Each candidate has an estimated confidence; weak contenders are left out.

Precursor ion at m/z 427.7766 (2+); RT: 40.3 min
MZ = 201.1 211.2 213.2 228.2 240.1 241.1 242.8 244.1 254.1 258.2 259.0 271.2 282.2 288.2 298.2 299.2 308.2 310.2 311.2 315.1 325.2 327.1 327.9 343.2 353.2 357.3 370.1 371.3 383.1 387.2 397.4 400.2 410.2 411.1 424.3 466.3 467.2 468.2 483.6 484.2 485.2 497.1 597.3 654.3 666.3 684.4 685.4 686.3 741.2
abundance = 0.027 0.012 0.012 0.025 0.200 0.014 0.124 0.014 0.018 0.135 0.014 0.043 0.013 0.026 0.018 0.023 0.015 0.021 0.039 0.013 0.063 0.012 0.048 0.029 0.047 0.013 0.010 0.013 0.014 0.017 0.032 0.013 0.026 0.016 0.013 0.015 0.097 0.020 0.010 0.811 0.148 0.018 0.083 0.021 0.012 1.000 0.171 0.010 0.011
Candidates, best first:
1) AVSIPVLR - high, 99%
Modifications: none; Share of listed intensity explained: 81%; Bonds covered: 5 of 7; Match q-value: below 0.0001; Protein's organism: Bacillus subtilis; Precursor neutral mass: 853.539 Da; Order not shown by the fragments: A1-V2, L7-R8
What each peak is: 240.1 -> b3-H2O, 242.8 -> y4 2+, 258.2 -> b3, 271.2 -> y2-NH3, 288.2 -> y2, 299.2 -> y5 2+, 353.2 -> b4-H2O, 467.2 -> y4-NH3, 468.2 -> b5, 484.2 -> y4, 485.2 -> y4 M+1, 597.3 -> y5, 684.4 -> y6, 685.4 -> y6 M+1

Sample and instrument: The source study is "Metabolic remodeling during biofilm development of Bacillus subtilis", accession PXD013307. organism=Bacillus subtilis subsp. subtilis NCIB 3610 = ATCC 6051 = DSM 10. Experimental condition: strain: NCIB 3610; material: pellicle biofilm cells; time: 28 h. The protease used was trypsin. Fragmentation used: HCD. Fragment tolerance: 0.5 m/z.